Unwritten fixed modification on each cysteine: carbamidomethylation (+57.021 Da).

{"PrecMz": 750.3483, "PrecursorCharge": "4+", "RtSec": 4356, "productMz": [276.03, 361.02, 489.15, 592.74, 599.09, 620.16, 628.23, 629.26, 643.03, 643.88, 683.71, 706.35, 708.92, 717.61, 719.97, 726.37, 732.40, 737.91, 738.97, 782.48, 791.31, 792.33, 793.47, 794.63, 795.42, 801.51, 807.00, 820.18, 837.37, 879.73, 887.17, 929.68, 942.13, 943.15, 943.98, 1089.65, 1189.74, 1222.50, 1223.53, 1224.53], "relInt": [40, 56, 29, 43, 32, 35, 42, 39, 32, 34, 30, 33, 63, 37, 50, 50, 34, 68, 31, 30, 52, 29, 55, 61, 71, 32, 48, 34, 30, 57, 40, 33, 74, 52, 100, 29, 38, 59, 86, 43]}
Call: R(cit)VPDITECKEGDVLCIYEAEMQWR
Match confidence: 25%
Could also be: RVPDITECKEGDVLCIYEAEMQWR isolated at M+1 (confidence 5%)
Deamidation and a 13C precursor both add about 1 Da.
Measured neutral mass: 2997.364 Da
Peak identities (best match): y2+ at 361.02 | y3+ at 489.15 | y4+ at 620.16 | y6+ at 820.18 | b11++ at 643.88 | b16++ at 943.98 | b18++ at 1089.65 | b21+++ at 837.37

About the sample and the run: The digestion used trypsin. Fragmentation method: CID. MS2 resolution: low (0.5 m/z tolerance).